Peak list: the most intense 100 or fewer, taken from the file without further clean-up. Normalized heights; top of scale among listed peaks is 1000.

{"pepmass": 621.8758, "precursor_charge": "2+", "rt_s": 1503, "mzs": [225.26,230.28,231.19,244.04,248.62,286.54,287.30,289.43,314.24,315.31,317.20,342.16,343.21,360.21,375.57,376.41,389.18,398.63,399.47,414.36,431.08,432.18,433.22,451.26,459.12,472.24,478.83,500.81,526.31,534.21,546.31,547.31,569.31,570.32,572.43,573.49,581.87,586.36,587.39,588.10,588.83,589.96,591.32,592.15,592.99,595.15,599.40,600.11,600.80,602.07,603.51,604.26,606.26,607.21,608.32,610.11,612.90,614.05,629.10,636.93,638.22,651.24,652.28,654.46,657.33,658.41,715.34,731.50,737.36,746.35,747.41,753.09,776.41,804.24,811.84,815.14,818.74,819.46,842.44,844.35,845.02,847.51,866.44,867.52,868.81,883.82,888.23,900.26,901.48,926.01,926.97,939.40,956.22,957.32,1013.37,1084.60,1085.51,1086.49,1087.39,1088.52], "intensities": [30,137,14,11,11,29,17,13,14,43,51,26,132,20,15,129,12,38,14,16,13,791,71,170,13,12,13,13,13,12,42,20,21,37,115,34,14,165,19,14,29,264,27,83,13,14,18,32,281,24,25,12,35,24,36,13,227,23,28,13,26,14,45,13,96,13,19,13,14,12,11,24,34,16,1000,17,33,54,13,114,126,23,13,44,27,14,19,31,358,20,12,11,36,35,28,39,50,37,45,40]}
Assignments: 317.20: b1, 376.41: y1, 432.18: b2, 433.22: b2 isotope, 586.36: y3 or b4, 612.90: parent-H2O^2+, 657.33: b5 or y4, 811.84: y6, 867.52: b7
Assignment: (tmt)-SDPGAPIK(tmt)
Posterior probability: 85%
Mods: a TMT 6/10/11-plex tag on the N-terminus and a TMT 6/10/11-plex tag on K8
Chemical formula: C50[13C]8H97N11[15N]2O16
Mass error: -1.2 ppm
Intensity explained: 42%
Cleavages seen: 3 of 7
From protein: Myosin phosphatase Rho-interacting protein (Mprip, Q5SWZ5)
Residues: 1151-1158
Observed mass: 1241.737 Da

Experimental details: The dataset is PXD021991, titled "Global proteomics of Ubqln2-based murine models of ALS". Species listed for the study: Homo sapiens and Mus musculus. Experimental condition: material: hippocampus; tmt channels: Ubqln2 knockout and wild type littermates mixed; method: TMT10-plex SPS-MS3, Orbitrap Fusion; fraction: 2. Protein cleavage by trypsin. MS/MS fragmentation: CID. The fragment scans are low resolution (about ±0.5 m/z).